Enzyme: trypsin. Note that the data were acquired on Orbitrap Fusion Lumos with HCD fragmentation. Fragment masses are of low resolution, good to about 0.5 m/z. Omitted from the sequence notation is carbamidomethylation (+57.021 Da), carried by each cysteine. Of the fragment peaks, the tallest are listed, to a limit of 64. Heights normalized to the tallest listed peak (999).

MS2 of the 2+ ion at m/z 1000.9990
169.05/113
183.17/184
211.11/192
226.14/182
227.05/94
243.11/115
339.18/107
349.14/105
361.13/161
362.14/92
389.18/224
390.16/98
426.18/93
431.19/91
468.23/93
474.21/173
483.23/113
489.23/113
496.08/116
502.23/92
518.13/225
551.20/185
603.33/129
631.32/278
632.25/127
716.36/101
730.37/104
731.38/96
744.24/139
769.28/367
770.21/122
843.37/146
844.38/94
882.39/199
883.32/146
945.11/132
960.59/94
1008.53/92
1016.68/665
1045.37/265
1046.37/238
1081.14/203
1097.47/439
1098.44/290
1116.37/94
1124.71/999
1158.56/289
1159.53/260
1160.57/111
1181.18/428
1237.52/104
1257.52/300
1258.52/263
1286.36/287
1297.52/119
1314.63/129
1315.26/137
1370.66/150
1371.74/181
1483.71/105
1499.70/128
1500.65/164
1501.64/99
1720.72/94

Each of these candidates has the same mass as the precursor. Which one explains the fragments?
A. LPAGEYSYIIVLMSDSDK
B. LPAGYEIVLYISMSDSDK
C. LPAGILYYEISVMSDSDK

B, that is, LPAGYEIVLYISMSDSDK. b and y ions matched to peaks: 7 for A, 15 for B and 4 for C.

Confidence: 99%
Peak assignments: 183.17 a2, 211.11 b2, 339.18 b4, 349.14 y3, 474.21 a5, 502.23 b5, 551.20 y5, 603.33 a6, 631.32 b6, 632.25 b6 M+1, 716.36 a7, 744.24 b7, 769.28 y7, 770.21 y7 M+1, 843.37 b8, 844.38 b8 M+1, 882.39 y8, 1045.37 y9, 1158.56 y10, 1159.53 y10 M+1, 1257.52 y11, 1258.52 y11 M+1, 1370.66 y12, 1499.70 y13